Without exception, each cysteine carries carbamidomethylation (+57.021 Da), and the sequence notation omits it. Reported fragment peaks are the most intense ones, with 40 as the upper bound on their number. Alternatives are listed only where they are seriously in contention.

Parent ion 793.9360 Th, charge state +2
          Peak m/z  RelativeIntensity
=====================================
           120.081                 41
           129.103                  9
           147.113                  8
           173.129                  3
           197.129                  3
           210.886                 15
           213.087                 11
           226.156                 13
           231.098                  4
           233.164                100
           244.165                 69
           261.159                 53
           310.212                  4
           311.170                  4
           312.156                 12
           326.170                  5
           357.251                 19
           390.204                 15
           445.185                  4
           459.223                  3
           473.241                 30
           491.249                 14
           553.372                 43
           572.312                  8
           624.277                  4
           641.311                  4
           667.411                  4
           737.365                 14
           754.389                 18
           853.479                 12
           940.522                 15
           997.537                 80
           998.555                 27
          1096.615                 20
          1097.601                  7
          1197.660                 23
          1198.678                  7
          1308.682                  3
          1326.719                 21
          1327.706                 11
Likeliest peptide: FIETVGSWNPVLPK
Conf.: secure
Molecular formula: C76H115N17O20 | Mass error: +4.4 ppm | Intensity explained: 83% | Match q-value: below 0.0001 | Precursor neutral mass: 1585.857 Da
Fragment assignments:
120.081  imm. F
129.103  y1-H2O
147.113  y1
197.129  internal PV
213.087  internal ET-H2O
226.156  y2-H2O
231.098  internal ET
233.164  a2
244.165  y2
261.159  b2
310.212  internal PVL
311.170  internal NPV
357.251  y3
390.204  b3
445.185  internal GSWN
473.241  b4-H2O
491.249  b4
553.372  y5
572.312  b5-H2O
667.411  y6
853.479  y7
940.522  y8
997.537  y9
1096.615  y10
1197.660  y11
1308.682  y12-H2O
1326.719  y12

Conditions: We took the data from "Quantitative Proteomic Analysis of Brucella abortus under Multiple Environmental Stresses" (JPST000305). The sample was sourced from Brucella abortus. Conditions of this sample: strain: 104-M; material: cells. Peptides were produced with trypsin as the protease. For these measurements the instrument was Q Exactive.